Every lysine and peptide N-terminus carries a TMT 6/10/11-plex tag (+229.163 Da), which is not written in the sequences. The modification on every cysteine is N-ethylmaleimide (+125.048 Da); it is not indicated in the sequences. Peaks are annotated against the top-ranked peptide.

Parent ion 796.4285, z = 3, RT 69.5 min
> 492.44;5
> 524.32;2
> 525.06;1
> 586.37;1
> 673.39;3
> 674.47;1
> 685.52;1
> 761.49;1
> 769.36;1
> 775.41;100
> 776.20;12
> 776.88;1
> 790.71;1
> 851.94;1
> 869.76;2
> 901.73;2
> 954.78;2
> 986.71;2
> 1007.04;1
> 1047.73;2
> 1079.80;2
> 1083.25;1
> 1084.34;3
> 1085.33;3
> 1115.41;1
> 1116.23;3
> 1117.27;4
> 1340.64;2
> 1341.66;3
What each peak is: y_4 at 673.39, y_7++ +M[Oxidation]AR at 524.32, y_12+++ at 492.44, b_10 at 1340.64, y_4 iso1 at 674.47
Top candidate: WGLVCAGLADM[Oxidation]ARPAEK
Confidence in the match: 90%
Other possibilities: none found
Mods: oxidation on M11
Chemical formula: C100[13C]8H173N25[15N]2O29S2
Monoisotopic mass: 2386.2543 Da
Mass error: +3.9 ppm
Matched intensity: 8%
Bond coverage: 3 of 16
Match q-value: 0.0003
Protein match: Mitochondrial pyruvate carrier 2 (Mpc2, Q9D023)
Protein's organism: Mus musculus
Measured neutral mass: 2386.264 Da
Order not shown by the fragments: W1-C5, A6-D10, M11-R13, P14-K17

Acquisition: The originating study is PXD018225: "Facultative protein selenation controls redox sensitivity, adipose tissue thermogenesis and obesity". Taxon: Mus musculus. Protease for the digest: trypsin. Recorded with CID fragmentation (instrument: LTQ Orbitrap Velos). Expect fragment mass errors of up to 0.5 m/z.